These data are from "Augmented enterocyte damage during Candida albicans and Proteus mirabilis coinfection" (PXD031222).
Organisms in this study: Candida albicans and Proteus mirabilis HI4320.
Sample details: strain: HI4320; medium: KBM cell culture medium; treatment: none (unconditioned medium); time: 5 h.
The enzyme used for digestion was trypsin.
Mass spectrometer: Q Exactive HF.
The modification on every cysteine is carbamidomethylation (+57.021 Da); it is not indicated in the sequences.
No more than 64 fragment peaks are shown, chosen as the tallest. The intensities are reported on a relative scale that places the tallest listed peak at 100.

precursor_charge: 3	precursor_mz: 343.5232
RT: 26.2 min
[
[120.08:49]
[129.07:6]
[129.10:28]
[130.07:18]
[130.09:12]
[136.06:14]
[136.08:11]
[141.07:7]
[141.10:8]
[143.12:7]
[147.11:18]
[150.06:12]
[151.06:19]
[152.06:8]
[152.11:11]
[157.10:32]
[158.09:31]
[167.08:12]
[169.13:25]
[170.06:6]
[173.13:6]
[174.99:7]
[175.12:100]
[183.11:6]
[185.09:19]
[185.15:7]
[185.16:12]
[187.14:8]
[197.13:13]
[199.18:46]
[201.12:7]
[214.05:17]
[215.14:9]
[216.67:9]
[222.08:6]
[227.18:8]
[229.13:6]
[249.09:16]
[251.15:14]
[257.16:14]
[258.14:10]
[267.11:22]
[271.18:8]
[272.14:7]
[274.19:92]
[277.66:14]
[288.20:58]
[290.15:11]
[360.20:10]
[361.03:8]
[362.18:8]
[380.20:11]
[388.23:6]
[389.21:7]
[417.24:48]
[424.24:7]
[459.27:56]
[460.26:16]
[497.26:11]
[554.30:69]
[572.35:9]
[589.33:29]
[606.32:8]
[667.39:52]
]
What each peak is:
y1+ +R 175.12
y2+ +L 288.20
y3+ +E 417.24
y4+ +H 554.30
y4++ 277.66
y5+ +L 667.39
b2+ +LT 215.14
y1-NH3+ 158.09
y2-NH3+ 271.18
b2-H2O+ 197.13
a2+ 187.14
int LHE-H2O 362.18
int LHE 380.20
Top hit: LTM(ox)LHELR (99%)
Theoretical neutral mass: 1027.5485 Da; Explained intensity: 35%; Backbone bonds with an ion: 6 of 7; Protein: Glycine--tRNA ligase beta subunit (glyS, B4EZ95); Location: 670-677; Order not shown by the fragments: L1-T2